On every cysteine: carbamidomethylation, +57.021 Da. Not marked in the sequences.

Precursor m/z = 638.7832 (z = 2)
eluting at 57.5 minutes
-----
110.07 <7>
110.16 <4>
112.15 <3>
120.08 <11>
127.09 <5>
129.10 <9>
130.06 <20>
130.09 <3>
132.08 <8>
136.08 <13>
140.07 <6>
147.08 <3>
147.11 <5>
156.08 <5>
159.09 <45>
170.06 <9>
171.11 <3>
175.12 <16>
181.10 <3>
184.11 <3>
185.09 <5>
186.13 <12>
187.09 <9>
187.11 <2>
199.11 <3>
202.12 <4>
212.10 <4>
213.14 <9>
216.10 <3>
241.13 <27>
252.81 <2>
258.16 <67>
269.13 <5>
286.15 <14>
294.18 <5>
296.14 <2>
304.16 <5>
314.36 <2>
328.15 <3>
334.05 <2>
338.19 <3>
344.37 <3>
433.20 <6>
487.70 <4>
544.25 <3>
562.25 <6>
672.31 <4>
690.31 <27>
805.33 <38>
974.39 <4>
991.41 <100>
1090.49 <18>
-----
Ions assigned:
175.12,y1 +R
304.16,y2 +E
433.20,y3 +E
562.25,y4 +E
690.31,y5 +Q
805.33,y6 +D
991.41,y7 +W
1090.49,y8 +V
286.15,b2 +WV
974.39,y7-NH3
487.70,y7-NH3²⁺
258.16,a2
159.09,immonium W
First choice: WVWDQEEER
Match confidence: very strong, 99%
Competing matches: none
Mods: none | Calculated monoisotopic mass: 1275.5520 Da | Mass error: -0.1 ppm | Explained intensity: 60% | Cleavages seen: 8 of 8 | Protein: LIM domain only protein 7 (LMO7, Q8WWI1) | Taxon: Homo sapiens | Measured neutral mass: 1275.552 Da | Order not fixed by the main ion series: none

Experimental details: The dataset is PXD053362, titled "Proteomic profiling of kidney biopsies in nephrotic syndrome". Origin (species): Homo sapiens. Sample details: material: laser-microdissected kidney biopsy tissue (FFPE); clinical group: idiopathic nephrotic syndrome. Proteolysis was carried out with trypsin. Mass spectrometer: Orbitrap Exploris 480. Fragmentation method: HCD.